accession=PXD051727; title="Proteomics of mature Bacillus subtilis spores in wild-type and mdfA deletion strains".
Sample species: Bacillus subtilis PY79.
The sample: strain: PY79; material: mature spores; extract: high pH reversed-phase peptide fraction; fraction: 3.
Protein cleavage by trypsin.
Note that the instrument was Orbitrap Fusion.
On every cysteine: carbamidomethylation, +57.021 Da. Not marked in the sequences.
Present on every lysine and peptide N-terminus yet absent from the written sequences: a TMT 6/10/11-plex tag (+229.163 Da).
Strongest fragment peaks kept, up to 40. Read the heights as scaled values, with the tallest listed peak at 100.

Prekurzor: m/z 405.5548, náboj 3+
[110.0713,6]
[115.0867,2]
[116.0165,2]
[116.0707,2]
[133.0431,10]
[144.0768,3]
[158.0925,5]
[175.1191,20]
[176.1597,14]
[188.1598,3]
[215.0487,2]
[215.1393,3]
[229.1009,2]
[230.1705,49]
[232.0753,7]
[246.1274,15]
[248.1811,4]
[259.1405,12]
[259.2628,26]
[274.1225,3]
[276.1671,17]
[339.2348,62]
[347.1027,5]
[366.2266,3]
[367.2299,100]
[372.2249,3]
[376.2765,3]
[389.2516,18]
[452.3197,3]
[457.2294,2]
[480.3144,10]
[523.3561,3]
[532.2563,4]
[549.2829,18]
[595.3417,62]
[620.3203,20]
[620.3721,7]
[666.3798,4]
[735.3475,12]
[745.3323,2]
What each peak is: {"y1": 175.1191, "y2": 276.1671, "y3": 389.2516, "y4": 549.2829, "y5": 620.3203, "y6": 735.3475, "b1": 367.2299, "b2": 480.3144, "b3": 595.3417, "b4": 666.3798, "y1-NH3": 158.0925, "y2-NH3": 259.1405, "y3-NH3": 372.2249, "y4-NH3": 532.2563, "a1": 339.2348, "a2": 452.3197, "IT internal": 215.1393, "AC internal": 232.0753, "CI-CO internal": 246.1274, "CI internal": 274.1225, "DAC internal": 347.1027, "immonium H": 110.0713, "immonium C(cam)": 133.0431, "tag ion": 230.1705}
Top hit: HLDACITR
Estimated probability: 99%
Modified residues: only the fixed ones
Formula: C48[13C]4H88N15[15N]O15S
Calculated mass: 1213.6440 Da
Share of listed intensity explained: 85%
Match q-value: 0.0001
Protein's organism: Bacillus subtilis